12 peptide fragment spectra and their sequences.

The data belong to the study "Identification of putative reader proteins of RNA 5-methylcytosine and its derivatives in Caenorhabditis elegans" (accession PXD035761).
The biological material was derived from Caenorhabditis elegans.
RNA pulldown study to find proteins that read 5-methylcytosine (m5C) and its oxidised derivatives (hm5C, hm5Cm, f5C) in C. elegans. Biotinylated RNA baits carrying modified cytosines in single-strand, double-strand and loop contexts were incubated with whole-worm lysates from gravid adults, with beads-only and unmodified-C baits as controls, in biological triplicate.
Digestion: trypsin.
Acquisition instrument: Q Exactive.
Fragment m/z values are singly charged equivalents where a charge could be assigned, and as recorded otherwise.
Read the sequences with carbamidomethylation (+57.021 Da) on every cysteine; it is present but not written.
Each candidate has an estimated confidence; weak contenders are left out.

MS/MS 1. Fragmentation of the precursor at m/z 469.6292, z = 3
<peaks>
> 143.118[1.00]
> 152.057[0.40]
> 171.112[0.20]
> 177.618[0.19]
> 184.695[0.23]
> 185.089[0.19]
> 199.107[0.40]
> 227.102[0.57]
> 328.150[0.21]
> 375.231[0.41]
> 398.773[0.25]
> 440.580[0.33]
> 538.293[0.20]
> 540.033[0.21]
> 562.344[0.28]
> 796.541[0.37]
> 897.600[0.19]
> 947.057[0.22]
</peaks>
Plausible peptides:
- GLLPETPLIVKAR (good)
Theoretical neutral mass: 1405.8657 Da
Protein match: Large ribosomal subunit protein uL15 (rpl-27a, Q9BKU5)
Taxon: Caenorhabditis elegans
Identified fragments:
143.118,a2
375.231,y10 3+
796.541,y7
562.344,y10 2+
398.773,y7 2+
328.150,int(PET)
171.112,b2

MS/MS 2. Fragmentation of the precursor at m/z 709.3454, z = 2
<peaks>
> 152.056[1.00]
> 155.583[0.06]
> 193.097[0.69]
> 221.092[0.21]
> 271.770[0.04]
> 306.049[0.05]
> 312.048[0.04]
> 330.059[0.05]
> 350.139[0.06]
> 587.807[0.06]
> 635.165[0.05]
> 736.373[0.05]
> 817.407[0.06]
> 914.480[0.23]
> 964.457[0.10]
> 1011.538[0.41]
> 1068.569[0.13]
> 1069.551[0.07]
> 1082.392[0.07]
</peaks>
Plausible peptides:
- GYEGPPIEEVAEK (good)
Theoretical neutral mass: 1416.6773 Da
Protein match: Probable delta-1-pyrroline-5-carboxylate synthase (alh-13, P54889)
Taxon: Caenorhabditis elegans
Identified fragments:
193.097,a2
1011.538,y9
914.480,y8
221.092,b2
1068.569,y10
350.139,b3

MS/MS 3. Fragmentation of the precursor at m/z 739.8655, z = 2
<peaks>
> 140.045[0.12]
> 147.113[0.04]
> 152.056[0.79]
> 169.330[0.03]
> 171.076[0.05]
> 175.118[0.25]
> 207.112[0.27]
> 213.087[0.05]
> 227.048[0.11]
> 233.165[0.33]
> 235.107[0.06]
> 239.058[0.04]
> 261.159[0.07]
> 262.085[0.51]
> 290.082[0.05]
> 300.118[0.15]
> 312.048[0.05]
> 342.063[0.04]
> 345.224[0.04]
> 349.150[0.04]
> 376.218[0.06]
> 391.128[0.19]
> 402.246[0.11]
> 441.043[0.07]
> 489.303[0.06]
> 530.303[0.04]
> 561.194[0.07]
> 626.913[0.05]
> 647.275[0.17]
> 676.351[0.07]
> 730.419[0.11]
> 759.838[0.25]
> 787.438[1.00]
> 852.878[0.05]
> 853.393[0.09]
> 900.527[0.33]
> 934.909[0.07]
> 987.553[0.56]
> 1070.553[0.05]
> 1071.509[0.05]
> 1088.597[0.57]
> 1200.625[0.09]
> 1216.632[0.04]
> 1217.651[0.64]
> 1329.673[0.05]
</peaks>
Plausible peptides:
- TCETSLGSLQGAVR (firm)
Theoretical neutral mass: 1477.7195 Da
Protein match: Laminin subunit alpha lam-3 (lam-3, G5ECE3)
Taxon: Caenorhabditis elegans
Identified fragments:
787.438,y8
1217.651,y12
1088.597,y11
987.553,y10
262.085,b2
900.527,y9
175.118,y1
391.128,b3
402.246,y4
730.419,y7
1200.625,y12-NH3
561.194,b5-H2O
290.082,int(CE)
530.303,y5
345.224,y3

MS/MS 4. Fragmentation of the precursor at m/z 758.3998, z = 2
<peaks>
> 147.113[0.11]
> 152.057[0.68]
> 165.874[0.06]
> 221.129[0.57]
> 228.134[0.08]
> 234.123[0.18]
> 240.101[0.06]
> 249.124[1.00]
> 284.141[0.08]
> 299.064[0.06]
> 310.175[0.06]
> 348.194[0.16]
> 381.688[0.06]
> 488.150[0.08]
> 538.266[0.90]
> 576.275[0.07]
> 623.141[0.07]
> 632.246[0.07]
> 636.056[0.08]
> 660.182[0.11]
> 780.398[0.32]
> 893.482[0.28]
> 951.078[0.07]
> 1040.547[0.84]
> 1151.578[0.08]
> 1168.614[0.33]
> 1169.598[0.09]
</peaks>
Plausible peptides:
- TFVQFILEPMYK (firm)
Theoretical neutral mass: 1514.7843 Da
Identified fragments:
249.124,b2
538.266,y4
1040.547,y8
221.129,a2
1168.614,y9
780.398,y6
893.482,y7
348.194,b3
147.113,y1
1151.578,y9-NH3
228.134,int(VQ)
310.175,y2

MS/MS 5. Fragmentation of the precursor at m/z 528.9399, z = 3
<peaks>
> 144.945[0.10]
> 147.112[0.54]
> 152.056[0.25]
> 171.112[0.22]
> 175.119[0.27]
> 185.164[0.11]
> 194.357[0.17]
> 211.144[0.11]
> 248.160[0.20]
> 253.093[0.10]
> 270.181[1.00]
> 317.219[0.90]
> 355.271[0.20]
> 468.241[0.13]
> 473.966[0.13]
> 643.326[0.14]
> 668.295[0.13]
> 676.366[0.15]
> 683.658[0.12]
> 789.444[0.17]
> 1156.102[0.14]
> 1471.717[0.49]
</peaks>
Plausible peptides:
- LGEIMDHLSETAIR (good)
Theoretical neutral mass: 1583.7977 Da
Protein match: DRIM domain-containing protein (utp-20, Q19545)
Taxon: Caenorhabditis elegans
Identified fragments:
1471.717,y13
175.119,y1
171.112,b2
789.444,y7
676.366,y6
643.326,y11 2+

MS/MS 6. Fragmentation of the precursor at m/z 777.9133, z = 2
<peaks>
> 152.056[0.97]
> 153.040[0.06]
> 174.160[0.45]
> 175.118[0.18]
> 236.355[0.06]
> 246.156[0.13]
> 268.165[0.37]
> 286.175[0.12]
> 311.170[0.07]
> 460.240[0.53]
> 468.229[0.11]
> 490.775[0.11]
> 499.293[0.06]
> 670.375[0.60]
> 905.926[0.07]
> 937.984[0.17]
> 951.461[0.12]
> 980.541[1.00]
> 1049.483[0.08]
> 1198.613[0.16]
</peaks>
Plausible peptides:
- ATLASMPNVPLPSEK (good)
Theoretical neutral mass: 1553.8123 Da
Protein match: WW domain-containing protein ZK1098.1 (prp-40, P34600)
Taxon: Caenorhabditis elegans
Identified fragments:
980.541,y9
670.375,y6
460.240,y4
268.165,b3-H2O
1198.613,y11
286.175,b3
490.775,y9 2+
311.170,int(PNV)

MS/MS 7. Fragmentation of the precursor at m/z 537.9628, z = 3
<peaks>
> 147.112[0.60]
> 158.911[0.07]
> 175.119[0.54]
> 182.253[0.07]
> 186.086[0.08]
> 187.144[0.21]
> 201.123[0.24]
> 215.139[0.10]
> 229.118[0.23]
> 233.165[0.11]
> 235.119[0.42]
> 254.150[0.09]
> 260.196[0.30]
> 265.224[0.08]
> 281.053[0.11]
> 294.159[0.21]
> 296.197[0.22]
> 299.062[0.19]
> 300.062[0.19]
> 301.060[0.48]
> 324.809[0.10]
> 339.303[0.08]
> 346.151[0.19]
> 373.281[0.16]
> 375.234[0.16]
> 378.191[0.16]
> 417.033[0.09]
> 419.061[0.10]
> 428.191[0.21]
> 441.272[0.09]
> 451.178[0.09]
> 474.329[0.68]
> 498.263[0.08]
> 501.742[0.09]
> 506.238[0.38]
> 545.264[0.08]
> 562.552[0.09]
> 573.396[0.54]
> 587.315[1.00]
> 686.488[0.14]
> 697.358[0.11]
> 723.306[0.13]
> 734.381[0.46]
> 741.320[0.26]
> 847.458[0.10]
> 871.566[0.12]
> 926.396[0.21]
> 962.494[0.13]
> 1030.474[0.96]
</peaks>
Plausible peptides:
- HPEFTEANLVTLLK (firm)
Theoretical neutral mass: 1610.8668 Da
Protein match: Dynamin-1-like protein drp-1 (drp-1, Q8WQC9)
Taxon: Caenorhabditis elegans
Identified fragments:
474.329,y4
147.112,y1
573.396,y5
235.119,b2
260.196,y2
741.320,b6
926.396,b8
187.144,y3 2+
346.151,b3-H2O
373.281,y3
686.488,y6
723.306,b6-H2O
871.566,y8

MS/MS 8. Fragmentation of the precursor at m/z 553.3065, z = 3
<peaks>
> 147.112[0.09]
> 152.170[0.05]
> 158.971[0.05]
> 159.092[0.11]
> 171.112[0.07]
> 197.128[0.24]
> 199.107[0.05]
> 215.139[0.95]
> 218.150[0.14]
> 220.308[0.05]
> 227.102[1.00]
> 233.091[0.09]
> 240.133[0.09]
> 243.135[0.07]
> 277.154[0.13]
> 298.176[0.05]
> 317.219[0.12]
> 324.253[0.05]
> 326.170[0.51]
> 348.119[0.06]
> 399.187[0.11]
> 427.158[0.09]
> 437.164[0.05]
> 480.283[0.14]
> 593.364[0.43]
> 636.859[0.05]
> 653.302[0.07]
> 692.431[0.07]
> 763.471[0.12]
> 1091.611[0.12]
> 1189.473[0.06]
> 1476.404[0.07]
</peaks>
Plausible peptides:
- EIPEVPTEAVIYVAK (firm)
Theoretical neutral mass: 1656.8974 Da
Protein match: Leucine--tRNA ligase (lars-1, Q09996)
Taxon: Caenorhabditis elegans
Identified fragments:
215.139,a2
326.170,int(PEV)
593.364,y5
480.283,y4
218.150,y2
317.219,y3
763.471,y7
399.187,int(PTEA)
147.112,y1
692.431,y6
243.135,b2
298.176,int(VPT)

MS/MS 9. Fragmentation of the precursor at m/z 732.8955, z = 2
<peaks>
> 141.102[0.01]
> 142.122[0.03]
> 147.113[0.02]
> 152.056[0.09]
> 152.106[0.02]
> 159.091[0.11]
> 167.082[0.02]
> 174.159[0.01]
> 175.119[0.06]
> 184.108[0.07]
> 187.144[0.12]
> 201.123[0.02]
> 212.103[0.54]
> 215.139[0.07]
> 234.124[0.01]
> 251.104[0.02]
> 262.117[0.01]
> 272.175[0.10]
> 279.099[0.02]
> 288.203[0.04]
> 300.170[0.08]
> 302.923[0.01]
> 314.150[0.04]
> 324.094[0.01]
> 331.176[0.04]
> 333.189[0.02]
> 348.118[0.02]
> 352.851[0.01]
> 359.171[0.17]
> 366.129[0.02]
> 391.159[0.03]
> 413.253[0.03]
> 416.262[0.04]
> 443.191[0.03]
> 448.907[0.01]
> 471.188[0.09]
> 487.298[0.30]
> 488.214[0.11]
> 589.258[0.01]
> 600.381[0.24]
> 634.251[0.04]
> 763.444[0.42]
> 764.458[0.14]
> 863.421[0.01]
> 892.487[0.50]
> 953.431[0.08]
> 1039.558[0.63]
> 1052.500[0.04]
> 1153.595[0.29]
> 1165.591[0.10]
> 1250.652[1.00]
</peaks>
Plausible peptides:
- LTPNFEYIAQLR (firm)
Theoretical neutral mass: 1463.7773 Da
Protein match: Saccharopine dehydrogenase (aass-1, U4PFH6)
Taxon: Caenorhabditis elegans
Identified fragments:
1250.652,y10
1039.558,y8
212.103,int(PN)
892.487,y7
763.444,y6
487.298,y4
1153.595,y9
600.381,y5
359.171,int(PNF)
187.144,a2
488.214,int(PNFE)
215.139,b2
184.108,int(PN-CO)
175.119,y1
416.262,y3
288.203,y2
391.159,int(NFE)
262.117,int(NF)
234.124,int(NF-CO)

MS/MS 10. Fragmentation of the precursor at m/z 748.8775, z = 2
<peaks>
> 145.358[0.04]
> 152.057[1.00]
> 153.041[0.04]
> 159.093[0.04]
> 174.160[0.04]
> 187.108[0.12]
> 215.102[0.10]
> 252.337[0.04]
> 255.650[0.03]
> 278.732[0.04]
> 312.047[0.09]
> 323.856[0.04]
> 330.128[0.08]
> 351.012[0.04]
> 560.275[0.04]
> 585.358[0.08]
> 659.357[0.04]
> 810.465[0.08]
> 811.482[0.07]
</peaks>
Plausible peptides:
- DVDVEEPQPVELK (good)
Theoretical neutral mass: 1495.7406 Da
Protein match: Muscle M-line assembly protein unc-89 (unc-89, O01761)
Taxon: Caenorhabditis elegans
Identified fragments:
187.108,a2
215.102,b2
810.465,y7
330.128,b3
585.358,y5

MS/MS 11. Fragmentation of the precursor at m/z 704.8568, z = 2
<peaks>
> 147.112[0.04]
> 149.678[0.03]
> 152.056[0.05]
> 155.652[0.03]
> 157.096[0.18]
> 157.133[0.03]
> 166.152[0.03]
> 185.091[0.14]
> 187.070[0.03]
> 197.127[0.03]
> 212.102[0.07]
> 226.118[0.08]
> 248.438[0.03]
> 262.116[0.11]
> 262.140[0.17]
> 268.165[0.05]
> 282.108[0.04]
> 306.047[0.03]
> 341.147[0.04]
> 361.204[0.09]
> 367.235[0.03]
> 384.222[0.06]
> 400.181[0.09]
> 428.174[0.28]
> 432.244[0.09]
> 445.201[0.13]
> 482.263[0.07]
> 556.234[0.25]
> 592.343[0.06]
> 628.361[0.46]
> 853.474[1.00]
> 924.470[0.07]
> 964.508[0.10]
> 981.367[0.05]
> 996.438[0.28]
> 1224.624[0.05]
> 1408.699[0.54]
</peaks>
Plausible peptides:
- SPNEQPQPVAVDK (firm)
Theoretical neutral mass: 1407.6994 Da
Protein match: 1-phosphatidylinositol 4,5-bisphosphate phosphodiesterase beta egl-8 (egl-8, G5EBH0)
Taxon: Caenorhabditis elegans
Identified fragments:
853.474,y8
1408.699,precursor
628.361,y6
428.174,b4
556.234,b5
157.096,a2
262.140,y2
185.091,b2
964.508,y9-NH3
432.244,y4
361.204,y3
400.181,a4
226.118,int(QP)
212.102,int(PN)
482.263,y9-H2O 2+
592.343,int(PQPVAV)
268.165,int(PVA)
1224.624,y11
282.108,b3-NH3
147.112,y1
341.147,int(PNE)
367.235,int(PVAV)
197.127,int(PV)

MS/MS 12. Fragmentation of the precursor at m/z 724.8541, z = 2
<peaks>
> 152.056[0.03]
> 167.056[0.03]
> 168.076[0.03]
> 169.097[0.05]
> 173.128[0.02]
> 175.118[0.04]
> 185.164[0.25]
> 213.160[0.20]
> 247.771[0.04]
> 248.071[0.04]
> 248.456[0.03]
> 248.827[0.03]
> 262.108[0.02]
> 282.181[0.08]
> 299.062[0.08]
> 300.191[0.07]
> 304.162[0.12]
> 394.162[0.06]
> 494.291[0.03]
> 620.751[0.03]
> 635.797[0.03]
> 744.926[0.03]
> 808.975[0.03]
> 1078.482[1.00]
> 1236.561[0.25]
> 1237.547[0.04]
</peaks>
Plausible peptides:
- IVSAPATNEFDER (good)
Theoretical neutral mass: 1447.6943 Da
Protein match: Target of rapamycin homolog (let-363, Q95Q95)
Taxon: Caenorhabditis elegans
Identified fragments:
1078.482,y9
1236.561,y11
185.164,a2
213.160,b2
304.162,y2
282.181,b3-H2O
300.191,b3
169.097,int(AP)
175.118,y1